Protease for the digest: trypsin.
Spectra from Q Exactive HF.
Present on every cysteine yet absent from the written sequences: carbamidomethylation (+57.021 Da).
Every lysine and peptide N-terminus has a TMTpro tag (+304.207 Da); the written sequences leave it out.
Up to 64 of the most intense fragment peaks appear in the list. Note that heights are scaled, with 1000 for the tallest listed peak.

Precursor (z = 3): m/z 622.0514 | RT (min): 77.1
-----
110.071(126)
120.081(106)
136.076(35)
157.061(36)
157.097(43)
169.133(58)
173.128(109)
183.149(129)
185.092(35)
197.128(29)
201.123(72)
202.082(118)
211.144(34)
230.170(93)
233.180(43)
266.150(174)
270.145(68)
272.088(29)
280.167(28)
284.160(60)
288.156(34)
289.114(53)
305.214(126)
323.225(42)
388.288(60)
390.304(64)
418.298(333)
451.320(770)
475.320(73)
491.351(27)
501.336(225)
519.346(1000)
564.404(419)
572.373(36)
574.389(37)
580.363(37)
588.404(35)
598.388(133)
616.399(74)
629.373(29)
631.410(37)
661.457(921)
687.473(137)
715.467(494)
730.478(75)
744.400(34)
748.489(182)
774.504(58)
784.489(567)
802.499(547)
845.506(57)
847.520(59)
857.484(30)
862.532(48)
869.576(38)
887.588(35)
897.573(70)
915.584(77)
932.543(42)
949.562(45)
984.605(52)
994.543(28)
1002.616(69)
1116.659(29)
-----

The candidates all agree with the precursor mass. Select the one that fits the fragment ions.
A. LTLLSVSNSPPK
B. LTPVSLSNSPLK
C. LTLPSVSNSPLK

Answer: B

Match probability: 99%
Assigned peaks: 157.097: int SP-CO, 169.133: int PV-CO, 173.128: int SL-CO, 183.149: int PL-CO, 185.092: int SP, 197.128: int PV, 201.123: int SL, 202.082: int SN, 211.144: int PL, 266.150: int PVS-H2O, 270.145: int SLS-H2O, 284.160: int PVS, 288.156: int SLS, 289.114: int SNS, 305.214: whole tag, 390.304: a1, 418.298: b1, 451.320: y1, 491.351: a2, 501.336: b2-H2O, 519.346: b2, 564.404: y2, 588.404: a3, 598.388: b3-H2O, 616.399: b3, 661.457: y3, 687.473: a4, 715.467: b4, 730.478: y4-H2O, 748.489: y4, 774.504: a5, 784.489: b5-H2O, 802.499: b5, 845.506: y5-NH3, 862.532: y5, 887.588: a6, 897.573: b6-H2O, 915.584: b6, 932.543: y6-NH3, 949.562: y6, 984.605: b7-H2O, 1002.616: b7, 1116.659: b8